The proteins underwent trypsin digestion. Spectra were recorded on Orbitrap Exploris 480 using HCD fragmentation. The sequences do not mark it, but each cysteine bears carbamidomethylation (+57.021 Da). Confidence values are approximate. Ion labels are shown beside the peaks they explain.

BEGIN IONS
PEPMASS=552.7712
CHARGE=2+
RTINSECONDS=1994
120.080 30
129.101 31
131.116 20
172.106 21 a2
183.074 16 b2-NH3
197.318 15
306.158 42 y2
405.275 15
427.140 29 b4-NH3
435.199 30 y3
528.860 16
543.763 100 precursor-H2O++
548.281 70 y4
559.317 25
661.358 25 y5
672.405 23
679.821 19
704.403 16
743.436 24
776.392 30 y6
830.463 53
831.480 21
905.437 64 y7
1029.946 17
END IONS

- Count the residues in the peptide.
  9 residues.

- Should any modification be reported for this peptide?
  The answer is no.

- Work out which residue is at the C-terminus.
  Arginine (R)

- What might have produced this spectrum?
  QAEDILEMR
ID confidence: secure, 99%

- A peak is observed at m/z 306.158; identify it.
  For m/z 306.158, the assignment is y2: the last 2 residues (MR), charge 1+.

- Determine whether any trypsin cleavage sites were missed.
  No, none.

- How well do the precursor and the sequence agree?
  Calculation gives m/z 552.7713, hence an error of -0.2 ppm.